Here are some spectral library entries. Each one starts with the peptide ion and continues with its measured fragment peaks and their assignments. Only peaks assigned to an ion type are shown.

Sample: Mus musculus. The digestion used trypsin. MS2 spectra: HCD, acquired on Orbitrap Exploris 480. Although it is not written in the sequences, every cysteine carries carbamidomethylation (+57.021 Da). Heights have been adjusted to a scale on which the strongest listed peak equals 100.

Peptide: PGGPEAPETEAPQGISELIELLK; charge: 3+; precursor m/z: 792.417
129.10; 28 (y1-18) / 130.09; 18 (y1-17) / 147.11; 30 (y1) / 198.12; 15 (PQ-28 internal) / 201.12; 18 (IS internal) / 226.12; 57 (PQ internal) / 227.10; 24 (PE internal) / 260.20; 15 (y2)
283.14; 31 (PQG internal) / 356.22; 16 (ELI internal) / 373.28; 17 (y3) / 438.20; 26 (b5) / 502.32; 22 (y4) / 509.23; 100 (b6) / 528.23; 20 (PETEA internal) / 615.41; 22 (y5)
661.88; 18 (y12-17(2+)) / 670.40; 53 (y12(2+)) / 728.49; 21 (y6) / 735.34; 35 (b8) / 818.37; 24 (b9-18) / 836.39; 20 (b9) / 857.53; 18 (y7) / 944.57; 77 (y8)
965.42; 44 (b10) / 1018.46; 18 (b11-18) / 1036.46; 56 (b11) / 1057.66; 17 (y9) / 1114.68; 60 (y10) / 1339.79; 45 (y12)
Probability correct: 0.99

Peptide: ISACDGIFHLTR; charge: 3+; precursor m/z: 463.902
110.07; 8 (imm H) / 120.08; 100 (imm F) / 131.08; 17 (SA-28 internal) / 133.04; 26 (imm C(cam)) / 159.08; 9 (SA internal) / 173.13; 17 (a2) / 175.12; 15 (y1) / 183.11; 7 (b2-18)
201.12; 11 (b2) / 204.08; 5 (AC-28 internal) / 215.14; 3 (LT internal) / 232.07; 6 (AC internal) / 263.66; 6 (y4(2+)) / 276.07; 10 (CD internal) / 276.17; 13 (y2) / 286.14; 3 (DGI internal)
319.11; 4 (SAC internal) / 333.09; 14 (CDG internal) / 337.19; 7 (y5(2+)) / 389.25; 18 (y3) / 422.24; 10 (y7(2+)) / 479.75; 5 (y8(2+)) / 509.28; 3 (y4-17) / 526.31; 29 (y4)
550.77; 4 (y9-18(2+)) / 551.26; 7 (y9-17(2+)) / 559.77; 13 (y9(2+)) / 595.29; 4 (y10(2+)) / 638.81; 4 (y11(2+)) / 673.38; 53 (y5) / 786.46; 7 (y6) / 843.48; 33 (y7)
958.51; 30 (y8) / 1118.54; 10 (y9)
Probability correct: 0.99

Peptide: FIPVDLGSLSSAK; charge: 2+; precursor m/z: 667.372
120.08; 100 (imm F) / 129.10; 39 (y1-18) / 130.09; 12 (y1-17) / 147.11; 21 (y1) / 169.13; 43 (PV-28 internal) / 171.11; 5 (LG internal) / 197.13; 15 (PV internal) / 201.12; 16 (y2-17)
211.14; 5 (IP internal) / 229.12; 9 (DL internal) / 233.16; 55 (a2) / 261.16; 19 (b2) / 312.16; 20 (PVD internal) / 392.21; 6 (y4) / 537.30; 16 (y11(2+)) / 592.33; 6 (y6)
649.35; 23 (y7) / 762.44; 14 (y8) / 860.44; 15 (y9-17) / 877.46; 47 (y9) / 976.53; 16 (y10) / 1073.57; 47 (y11)
Probability correct: 0.99